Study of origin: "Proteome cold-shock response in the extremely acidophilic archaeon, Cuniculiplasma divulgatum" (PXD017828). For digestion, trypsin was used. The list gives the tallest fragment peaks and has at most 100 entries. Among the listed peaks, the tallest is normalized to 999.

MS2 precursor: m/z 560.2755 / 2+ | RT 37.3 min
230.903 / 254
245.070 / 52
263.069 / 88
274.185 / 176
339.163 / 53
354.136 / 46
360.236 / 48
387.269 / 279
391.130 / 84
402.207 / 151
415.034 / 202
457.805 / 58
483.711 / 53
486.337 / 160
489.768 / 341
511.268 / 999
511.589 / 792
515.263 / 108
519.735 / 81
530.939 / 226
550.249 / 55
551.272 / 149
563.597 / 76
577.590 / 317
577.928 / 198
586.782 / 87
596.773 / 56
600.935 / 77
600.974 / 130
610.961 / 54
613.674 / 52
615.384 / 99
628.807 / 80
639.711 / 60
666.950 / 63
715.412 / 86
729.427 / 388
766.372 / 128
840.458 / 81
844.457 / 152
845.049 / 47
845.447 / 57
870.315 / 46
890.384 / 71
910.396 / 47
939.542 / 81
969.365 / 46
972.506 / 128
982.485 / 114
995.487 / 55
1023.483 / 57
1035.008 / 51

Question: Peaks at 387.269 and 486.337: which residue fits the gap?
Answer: Spacing 99.068 -> valine (V), residue mass 99.068.

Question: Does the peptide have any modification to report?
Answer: Yes, this peptide has oxidation on M1.

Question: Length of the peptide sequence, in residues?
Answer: The peptide has 9 residues.

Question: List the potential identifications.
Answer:
- M[+15.9949]DQNEVIVR, 99%

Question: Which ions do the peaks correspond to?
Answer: b(2) at 263.069; y(2) at 274.185; y(3) at 387.269; b(3) at 391.130; y(4) at 486.337; precursor-H2O^2 at 551.272; y(5) at 615.384; y(6) at 729.427; y(7)-NH3 at 840.458; y(8) at 972.506

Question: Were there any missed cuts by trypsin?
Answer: The peptide contains none.